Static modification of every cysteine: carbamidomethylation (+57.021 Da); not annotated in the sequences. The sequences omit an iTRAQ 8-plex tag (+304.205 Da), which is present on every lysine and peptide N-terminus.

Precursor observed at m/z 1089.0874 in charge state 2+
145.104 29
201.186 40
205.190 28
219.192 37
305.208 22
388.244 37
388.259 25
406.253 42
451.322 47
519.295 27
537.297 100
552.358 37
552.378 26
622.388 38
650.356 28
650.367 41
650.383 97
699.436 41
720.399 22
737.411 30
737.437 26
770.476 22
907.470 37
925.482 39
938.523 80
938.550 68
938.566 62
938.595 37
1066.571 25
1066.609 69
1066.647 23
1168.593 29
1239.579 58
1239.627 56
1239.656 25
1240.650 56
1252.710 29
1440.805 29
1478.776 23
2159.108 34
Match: TMISTSWGAPAAFTK, 99%
Mods: only the fixed ones
Chemical formula: C85[13C]14H157N23[15N]2O27S
Calculated mass: 2176.1812 Da
Precursor mass error: -9.6 ppm
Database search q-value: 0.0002
Stretches of unproven order: T5-S6, P10-A11
Ions assigned: 451.32 (y1), 552.36 (y2), 699.44 (y3), 770.48 (y4), 938.57 (y6), 1066.61 (y8), 1252.71 (y9), 1440.81 (y11), 406.25 (b1), 537.30 (b2), 650.38 (b3), 737.41 (b4), 925.48 (b6), 1168.59 (b8), 1239.63 (b9), 1478.78 (b12), 519.30 (b2-H2O), 907.47 (b6-H2O), 622.39 (a3), 305.21 (tag ion), 1240.65 (b9 iso1)

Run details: Taxonomy: Arachis hypogaea. Conditions of this sample: run type: fraction series; material: shell; extract: high-pH reversed-phase peptide fraction; itraq channels: mixed treatment conditions. Peptides were generated by digestion with trypsin. For these measurements the instrument was TripleTOF 5600.